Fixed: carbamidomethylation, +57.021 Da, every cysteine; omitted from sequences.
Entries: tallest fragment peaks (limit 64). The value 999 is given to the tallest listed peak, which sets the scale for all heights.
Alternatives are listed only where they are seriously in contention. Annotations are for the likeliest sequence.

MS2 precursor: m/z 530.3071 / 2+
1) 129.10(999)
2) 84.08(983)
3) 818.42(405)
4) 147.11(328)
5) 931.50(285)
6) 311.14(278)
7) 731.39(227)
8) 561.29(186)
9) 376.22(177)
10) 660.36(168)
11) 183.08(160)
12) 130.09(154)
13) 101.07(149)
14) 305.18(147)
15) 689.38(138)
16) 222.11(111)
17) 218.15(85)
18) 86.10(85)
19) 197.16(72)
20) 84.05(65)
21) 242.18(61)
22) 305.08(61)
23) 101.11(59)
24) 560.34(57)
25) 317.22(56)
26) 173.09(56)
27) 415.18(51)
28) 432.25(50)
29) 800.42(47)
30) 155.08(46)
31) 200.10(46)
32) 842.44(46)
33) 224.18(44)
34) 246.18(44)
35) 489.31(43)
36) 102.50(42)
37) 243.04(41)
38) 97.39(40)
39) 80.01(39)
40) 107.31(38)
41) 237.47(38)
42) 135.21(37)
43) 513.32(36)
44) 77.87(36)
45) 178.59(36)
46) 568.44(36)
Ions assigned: 147.11 [y1 +K], 218.15 [y2 +A], 305.18 [y3 +S], 376.22 [y4 +A], 489.31 [y5 +L], 560.34 [y6 +A], 689.38 [y7 +E], 818.42 [y8 +E], 931.50 [y9 +L], 242.18 [b2 +KL], 129.10 [y1-18], 130.09 [y1-17], 800.42 [y8-18], 224.18 [b2-18], 101.11 [a1], 84.05 [Imm-E-18], 84.08 [Imm-K-17], 86.10 [Imm-L/I]
Ranking:
  KLEEALASAK, 0.99
Mods: none | Calculated monoisotopic mass: 1058.5972 Da | Explained intensity: 65% | Backbone bonds with an ion: 9 of 9 | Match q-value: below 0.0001 | Precursor neutral mass: 1058.600 Da | Order not shown by the fragments: none

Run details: Sample origin: Verticillium dahliae JR2. Sample details: strain: JR2; material: mycelium; medium: potato dextrose medium; time: 72 h growth; extract: GFP-Trap affinity pull-down. Protease: trypsin. Instrument for these spectra: Q Exactive HF. Fragments with a clear isotope pattern were recalculated as singly charged ions.